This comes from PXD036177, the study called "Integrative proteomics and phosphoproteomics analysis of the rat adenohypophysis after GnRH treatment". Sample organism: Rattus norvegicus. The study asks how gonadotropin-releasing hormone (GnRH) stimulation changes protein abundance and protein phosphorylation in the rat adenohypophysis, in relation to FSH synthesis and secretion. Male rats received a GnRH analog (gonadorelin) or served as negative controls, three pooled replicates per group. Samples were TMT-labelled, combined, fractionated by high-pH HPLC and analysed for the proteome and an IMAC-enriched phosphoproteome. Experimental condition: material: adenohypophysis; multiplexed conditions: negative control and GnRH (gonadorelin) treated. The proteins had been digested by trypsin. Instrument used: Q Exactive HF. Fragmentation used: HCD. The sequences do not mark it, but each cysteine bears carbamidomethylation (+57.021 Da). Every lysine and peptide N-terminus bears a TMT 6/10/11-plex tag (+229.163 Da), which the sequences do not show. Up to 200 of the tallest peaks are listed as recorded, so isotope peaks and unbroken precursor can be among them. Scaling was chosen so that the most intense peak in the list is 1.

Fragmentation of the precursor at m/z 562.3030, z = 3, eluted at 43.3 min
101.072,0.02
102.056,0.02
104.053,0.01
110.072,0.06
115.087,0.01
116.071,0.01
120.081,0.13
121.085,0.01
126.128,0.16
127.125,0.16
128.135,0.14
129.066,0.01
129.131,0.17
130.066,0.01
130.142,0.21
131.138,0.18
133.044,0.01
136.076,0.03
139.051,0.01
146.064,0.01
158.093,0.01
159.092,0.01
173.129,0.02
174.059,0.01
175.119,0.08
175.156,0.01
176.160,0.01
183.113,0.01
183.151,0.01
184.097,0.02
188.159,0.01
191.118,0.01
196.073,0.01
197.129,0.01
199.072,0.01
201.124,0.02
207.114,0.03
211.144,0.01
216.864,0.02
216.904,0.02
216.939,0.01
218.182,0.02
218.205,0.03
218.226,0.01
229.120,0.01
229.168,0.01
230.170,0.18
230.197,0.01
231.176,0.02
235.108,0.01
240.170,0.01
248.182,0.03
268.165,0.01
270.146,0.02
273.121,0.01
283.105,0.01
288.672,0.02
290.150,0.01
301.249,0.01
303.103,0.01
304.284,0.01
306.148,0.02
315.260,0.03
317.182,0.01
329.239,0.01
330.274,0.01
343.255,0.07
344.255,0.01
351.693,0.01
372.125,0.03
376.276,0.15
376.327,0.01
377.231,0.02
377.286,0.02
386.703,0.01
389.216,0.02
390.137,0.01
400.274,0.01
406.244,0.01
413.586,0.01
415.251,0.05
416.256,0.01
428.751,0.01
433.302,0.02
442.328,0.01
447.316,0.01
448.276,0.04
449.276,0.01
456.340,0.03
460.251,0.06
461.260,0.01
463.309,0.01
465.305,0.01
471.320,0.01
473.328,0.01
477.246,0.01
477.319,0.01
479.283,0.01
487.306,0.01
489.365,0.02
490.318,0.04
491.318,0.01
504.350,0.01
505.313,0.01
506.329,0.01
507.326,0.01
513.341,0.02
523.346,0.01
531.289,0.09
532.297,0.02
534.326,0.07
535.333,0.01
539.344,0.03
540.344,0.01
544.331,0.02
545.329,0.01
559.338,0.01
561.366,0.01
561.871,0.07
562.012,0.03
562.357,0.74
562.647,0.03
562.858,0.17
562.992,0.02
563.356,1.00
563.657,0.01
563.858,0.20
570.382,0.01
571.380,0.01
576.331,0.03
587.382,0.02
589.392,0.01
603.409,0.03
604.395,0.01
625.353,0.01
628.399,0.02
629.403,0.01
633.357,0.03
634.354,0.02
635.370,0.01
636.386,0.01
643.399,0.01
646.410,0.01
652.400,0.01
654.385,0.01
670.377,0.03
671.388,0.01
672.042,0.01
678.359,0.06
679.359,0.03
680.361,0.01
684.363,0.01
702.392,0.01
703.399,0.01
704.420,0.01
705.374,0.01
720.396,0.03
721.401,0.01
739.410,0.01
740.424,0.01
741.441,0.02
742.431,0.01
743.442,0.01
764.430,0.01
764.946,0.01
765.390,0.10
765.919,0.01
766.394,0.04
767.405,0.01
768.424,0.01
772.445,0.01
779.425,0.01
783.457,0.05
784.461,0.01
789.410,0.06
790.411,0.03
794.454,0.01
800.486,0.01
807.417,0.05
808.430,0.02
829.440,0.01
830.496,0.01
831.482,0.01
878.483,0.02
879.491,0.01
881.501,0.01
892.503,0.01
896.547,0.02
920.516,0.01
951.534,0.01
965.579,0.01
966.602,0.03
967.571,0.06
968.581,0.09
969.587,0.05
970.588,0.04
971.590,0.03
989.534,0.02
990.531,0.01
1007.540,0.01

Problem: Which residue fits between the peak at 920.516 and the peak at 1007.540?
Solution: A residue mass of 87.032, that of serine (S), matches the observed gap of 87.024.

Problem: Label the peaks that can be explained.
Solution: y1 +R 175.119 | y2 +D 290.150 | y3 +V 389.216 | y4 +A 460.251 | y5 +A 531.289 | y6 +F 678.359 | y7 +S 765.390 | y8 +L 878.483 | b2 +FA 448.276 | b3 +Q 576.331 | b4 +G 633.357 | b5 +S 720.396 | b6 +S 807.417 | b7 +L 920.516 | b8 +S 1007.540 | y1-NH3 158.093 | y2-NH3 273.121 | b6-H2O 789.410 | b8-H2O 989.534 | a6 779.425 | Imm-Q 101.072 | Imm-F 120.081 | tag ion 230.170 | reporter ion 126.128 | reporter ion 127.125 | reporter ion 128.135 | reporter ion 129.131 | reporter ion 130.142 | reporter ion 131.138 | Imm-F isotope 121.085 | tag ion isotope 231.176 | b2 isotope 449.276 | y5 isotope 532.297 | y6 isotope 679.359 | y6 2nd isotope 680.361 | b5 isotope 721.401 | y7 isotope 766.394 | b6-H2O isotope 790.411 | y8 isotope 879.491 | b8-H2O isotope 990.531

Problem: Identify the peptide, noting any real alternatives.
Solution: FAQGSSLSFAAVDR
Confidence in the match: 0.99

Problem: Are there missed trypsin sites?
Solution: No missed sites.

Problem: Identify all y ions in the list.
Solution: y1, y2, y3, y4, y5, y6, y7 and y8.